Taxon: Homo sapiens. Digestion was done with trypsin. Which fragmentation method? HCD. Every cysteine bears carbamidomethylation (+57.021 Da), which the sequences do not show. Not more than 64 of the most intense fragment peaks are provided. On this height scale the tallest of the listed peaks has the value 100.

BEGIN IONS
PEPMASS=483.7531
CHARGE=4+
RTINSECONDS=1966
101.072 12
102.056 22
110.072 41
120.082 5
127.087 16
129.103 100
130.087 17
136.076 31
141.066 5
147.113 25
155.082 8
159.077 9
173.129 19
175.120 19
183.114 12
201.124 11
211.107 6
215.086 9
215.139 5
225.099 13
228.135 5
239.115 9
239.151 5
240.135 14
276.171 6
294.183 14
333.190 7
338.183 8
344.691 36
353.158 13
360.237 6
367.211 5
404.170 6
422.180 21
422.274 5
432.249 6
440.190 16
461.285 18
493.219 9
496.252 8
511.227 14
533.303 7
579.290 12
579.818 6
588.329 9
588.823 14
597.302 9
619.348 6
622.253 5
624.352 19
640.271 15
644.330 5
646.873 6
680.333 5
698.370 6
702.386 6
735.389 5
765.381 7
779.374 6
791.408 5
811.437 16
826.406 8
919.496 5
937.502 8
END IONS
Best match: HSGASAEVQKEEEKKFK, probability 0.99
Protein match: DnaJ homolog subfamily C member 7 (DNAJC7, Q99615) | Position in protein: 413-429
Fragment ions:
| m/z | ion |
|---|---|
| 101.072 | imm. Q |
| 102.056 | imm. E |
| 110.072 | imm. H |
| 120.082 | imm. F |
| 129.103 | y1-H2O |
| 130.087 | y1-NH3 |
| 147.113 | y1 |
| 225.099 | b2 |
| 276.171 | y2-H2O |
| 294.183 | y2 |
| 353.158 | b4 |
| 422.180 | b5-H2O |
| 422.274 | y3 |
| 440.190 | b5 |
| 493.219 | b6-H2O |
| 511.227 | b6 |
| 533.303 | y8²⁺ |
| 588.329 | y9-H2O²⁺ |
| 588.823 | y9-NH3²⁺ |
| 640.271 | b7 |
| 646.873 | y10²⁺ |
| 702.386 | y11-H2O²⁺ |
| 919.496 | y7-H2O |
| 937.502 | y7 |